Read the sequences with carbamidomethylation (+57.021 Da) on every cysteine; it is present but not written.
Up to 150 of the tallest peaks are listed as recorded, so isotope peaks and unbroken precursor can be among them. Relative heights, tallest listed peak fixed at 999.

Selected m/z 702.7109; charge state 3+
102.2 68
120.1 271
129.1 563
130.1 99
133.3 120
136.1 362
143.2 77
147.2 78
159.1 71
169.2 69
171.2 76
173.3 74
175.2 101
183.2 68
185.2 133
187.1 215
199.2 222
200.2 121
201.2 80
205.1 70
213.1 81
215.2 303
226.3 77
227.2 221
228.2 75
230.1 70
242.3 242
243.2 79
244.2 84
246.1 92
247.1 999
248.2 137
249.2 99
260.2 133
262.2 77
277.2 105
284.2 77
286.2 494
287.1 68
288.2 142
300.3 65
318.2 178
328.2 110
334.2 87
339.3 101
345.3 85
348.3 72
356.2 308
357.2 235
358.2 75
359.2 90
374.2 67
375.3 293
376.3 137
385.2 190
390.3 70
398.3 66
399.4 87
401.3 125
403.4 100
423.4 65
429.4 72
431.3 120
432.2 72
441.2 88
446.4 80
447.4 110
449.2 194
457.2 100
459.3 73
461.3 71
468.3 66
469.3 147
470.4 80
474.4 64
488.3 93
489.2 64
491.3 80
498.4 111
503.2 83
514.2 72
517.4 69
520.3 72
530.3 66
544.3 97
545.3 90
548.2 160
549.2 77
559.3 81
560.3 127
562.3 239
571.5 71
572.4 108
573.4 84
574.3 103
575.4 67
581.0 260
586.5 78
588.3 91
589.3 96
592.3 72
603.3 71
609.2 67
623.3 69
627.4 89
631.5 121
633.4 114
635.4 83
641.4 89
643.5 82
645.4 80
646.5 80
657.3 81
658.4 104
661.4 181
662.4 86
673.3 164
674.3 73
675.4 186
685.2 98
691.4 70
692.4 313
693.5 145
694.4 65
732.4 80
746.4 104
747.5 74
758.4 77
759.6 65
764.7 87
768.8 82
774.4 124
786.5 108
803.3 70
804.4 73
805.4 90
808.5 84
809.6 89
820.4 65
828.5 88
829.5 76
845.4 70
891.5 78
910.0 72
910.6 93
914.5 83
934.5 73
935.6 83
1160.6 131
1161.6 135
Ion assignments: 247.1 y2 +PM, 375.3 y3 +K, 488.3 y4 +I, 635.4 y5 +F, 692.4 y6 +G, 805.4 y7 +I, 403.4 y7^2+, 934.5 y8 +E, 1160.6 y10 +PE, 581.0 y10^2+, 631.5 y11^2+ +T, 215.2 b2 +VD, 286.2 b3 +A, 385.2 b4 +V, 548.2 b5 +Y, 661.4 b6 +I, 774.4 b7 +L, 675.4 y6-17, 530.3 b5-18, 187.1 a2, 120.1 imm. F, 136.1 imm. Y, 549.2 b5 13C, 662.4 b6 13C, 693.5 y6 13C
Sequence: VDAVYILATPEEIGFIKPM (0.99)
Elemental formula: C99H156N20O28S; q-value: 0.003; Measured neutral mass: 2105.111 Da; Order taken from the database: V1-D2, P10-E11, P18-M19

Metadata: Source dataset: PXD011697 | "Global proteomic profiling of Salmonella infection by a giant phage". Sample source (organism): Salmonella phage SPN3US. Sample details: material: cells; medium: M9CA medium with glucose. The peptides come from proteins digested with trypsin. Instrument for these spectra: Orbitrap Fusion Lumos. Fragment masses are of low resolution, good to about 0.5 m/z.